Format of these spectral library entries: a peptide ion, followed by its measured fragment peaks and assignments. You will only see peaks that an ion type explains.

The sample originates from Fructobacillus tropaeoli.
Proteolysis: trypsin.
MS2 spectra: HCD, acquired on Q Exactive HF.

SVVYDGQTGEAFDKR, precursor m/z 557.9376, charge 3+
'159.113','100' "a2"
'72.081','69' "imm(V)"
'187.107','47' "b2"
'136.076','26' "imm(Y)"
'303.214','25' "y2"
'235.144','21' "internal VY-28"
'175.119','9' "y1"
'286.176','6' "b3"
'186.087','6' "internal GQ"
'279.097','6' "internal YD"
'101.071','5' "imm(Q)"
'263.138','5' "internal VY"
'636.345','5' "y5"
'60.045','4' "a1"
'84.081','4' "imm(K-17)"
'418.240','3' "y3"
'84.045','3' "imm(E-18)"
'565.315','3' "y4"
'378.167','3' "internal VYD"
'251.101','3' "internal YD-28"
'301.112','3' "internal DGQ"
'822.413','2' "y7"
'74.060','2' "imm(T)"
'462.230','2' "y8^2+"
'554.769','2' "y10^2+"
'102.055','2' "imm(E)"
'336.119','2' "internal YDG"
Probability correct: 0.99

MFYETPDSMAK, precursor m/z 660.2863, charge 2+
'251.121','100' "a2"
'104.053','52' "imm(M)"
'136.076','41' "imm(Y)"
'279.116','34' "b2"
'648.301','20' "y6"
'120.081','19' "imm(F)"
'436.221','15' "y4"
'293.114','13' "internal YE"
'147.113','13' "y1"
'70.066','12' "imm(P)"
'283.143','11' "internal FY-28"
'218.150','11' "y2"
'129.102','10' "y1-18"
'265.117','9' "internal YE-28"
'749.350','7' "y7"
'213.086','6' "internal PD"
'300.118','6' "internal PDS"
'84.081','6' "imm(K-17)"
'130.086','5' "y1-17"
'311.138','4' "internal FY"
'74.061','4' "imm(T)"
'394.160','3' "internal YET"
'84.045','3' "imm(E-18)"
'88.040','3' "imm(D)"
'442.177','2' "b3"
'878.381','2' "y8"
Probability correct: 0.99

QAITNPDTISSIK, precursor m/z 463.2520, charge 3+
'70.066','100' "imm(P)"
'86.097','90' "imm(L/I)"
'434.261','25' "y4"
'129.102','21' "y1-18"
'147.113','20' "y1"
'213.087','17' "internal PD"
'84.081','15' "imm(K-17)"
'74.061','13' "y1^2+"
'130.086','11' "y1-17"
'648.397','9' "y6"
'313.186','9' "b3"
'182.092','9' "b2-18"
'87.056','9' "imm(N)"
'510.266','8' "b5-18"
'200.103','8' "b2"
'84.045','8' "imm(Q-17)"
'187.144','8' "internal IT-28"
'185.092','7' "internal PD-28"
'547.342','7' "y5"
'215.139','7' "internal IT"
'347.229','7' "y3"
'101.071','6' "a1"
'295.176','5' "b3-18"
'260.197','5' "y2"
'528.279','5' "b5"
'216.098','5' "internal TN"
'172.108','5' "a2"
'511.256','5' "b5-17"
'421.733','4' "y8-18^2+"
'396.225','4' "b4-18"
'88.040','4' "imm(D)"
'183.077','4' "b2-17"
'397.211','4' "b4-17"
'296.162','3' "b3-17"
'185.129','3' "internal AI"
'430.742','3' "y8^2+"
'157.134','3' "internal AI-28"
'763.423','3' "y7"
'414.237','3' "b4"
'314.136','3' "internal PDT"
'296.124','2' "internal PDT-18"
Probability correct: 0.99

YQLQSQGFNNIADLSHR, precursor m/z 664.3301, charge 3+
'136.076','100' "imm(Y)"
'86.097','94' "imm(L/I)"
'292.129','56' "b2"
'698.356','23' "y6"
'120.081','21' "imm(F)"
'512.292','16' "y4"
'175.119','16' "y1"
'275.102','15' "b2-17"
'101.071','14' "imm(Q)"
'627.317','14' "y5"
'399.209','13' "y3"
'87.056','12' "imm(N)"
'242.151','10' "internal QL"
'405.212','9' "b3"
'312.178','7' "y2"
'216.098','6' "internal QS"
'84.045','6' "imm(Q-17)"
'229.092','5' "internal NN"
'214.154','4' "internal QL-28"
'205.097','4' "internal GF"
'533.267','4' "b4"
'264.136','3' "a2"
'110.071','3' "imm(H)"
'273.119','3' "internal SQG"
'157.133','3' "internal IA-28"
'370.205','2' "internal QLQ"
'60.045','2' "imm(S)"
'201.122','2' "internal LS"
'185.128','2' "internal IA"
Probability correct: 0.99